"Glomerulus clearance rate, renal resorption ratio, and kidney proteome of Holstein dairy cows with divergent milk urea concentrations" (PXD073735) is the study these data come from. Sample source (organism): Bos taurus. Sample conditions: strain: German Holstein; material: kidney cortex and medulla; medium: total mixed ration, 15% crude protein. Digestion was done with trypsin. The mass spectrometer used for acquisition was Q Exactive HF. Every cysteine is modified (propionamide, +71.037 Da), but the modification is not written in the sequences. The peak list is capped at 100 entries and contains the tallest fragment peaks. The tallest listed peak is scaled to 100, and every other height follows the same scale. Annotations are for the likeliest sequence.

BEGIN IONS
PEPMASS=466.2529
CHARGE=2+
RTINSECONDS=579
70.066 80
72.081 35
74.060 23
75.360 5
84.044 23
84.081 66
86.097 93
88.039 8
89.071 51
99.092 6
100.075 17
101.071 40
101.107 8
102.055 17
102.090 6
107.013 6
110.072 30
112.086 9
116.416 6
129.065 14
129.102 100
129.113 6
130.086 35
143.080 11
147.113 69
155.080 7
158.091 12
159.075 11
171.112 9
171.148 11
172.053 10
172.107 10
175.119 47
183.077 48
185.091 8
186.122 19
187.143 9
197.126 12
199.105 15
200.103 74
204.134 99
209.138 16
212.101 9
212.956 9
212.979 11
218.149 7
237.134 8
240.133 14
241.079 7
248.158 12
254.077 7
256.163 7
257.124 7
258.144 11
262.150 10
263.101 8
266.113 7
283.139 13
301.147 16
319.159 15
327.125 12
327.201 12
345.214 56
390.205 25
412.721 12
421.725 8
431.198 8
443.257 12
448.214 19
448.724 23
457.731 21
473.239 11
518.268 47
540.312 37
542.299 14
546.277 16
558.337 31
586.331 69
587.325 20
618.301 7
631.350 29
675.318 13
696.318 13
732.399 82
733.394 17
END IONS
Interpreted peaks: 175.12 -> y(1) +R | 262.15 -> y(2) +S | 390.21 -> y(3) +Q | 518.27 -> y(4) +Q | 631.35 -> y(5) +L | 732.40 -> y(6) +T | 200.10 -> b(2) +AQ | 301.15 -> b(3) +T | 542.30 -> b(5) +LQ | 158.09 -> y(1)-NH3 | 421.73 -> y(7)-H2O^2+ | 183.08 -> b(2)-NH3 | 283.14 -> b(3)-H2O | 172.11 -> a(2) | 457.73 -> precursor-NH3^2+ | 74.06 -> Imm-T | 84.04 -> Imm-Q-NH3 | 86.10 -> Imm-L/I | 101.07 -> Imm-Q | 112.09 -> Imm-R-NH3 | 129.11 -> Imm-R
Likeliest peptide: AQTLQQSR [99%]
Mods: none | Calculated monoisotopic mass: 930.4883 Da | Precursor error: +3.2 ppm | Intensity explained: 33% | Cleavages seen: 6 of 7 | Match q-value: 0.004 | Source protein: Transitional endoplasmic reticulum ATPase (VCP, Q3ZBT1) | Taxon: Bos taurus | Measured neutral mass: 930.491 Da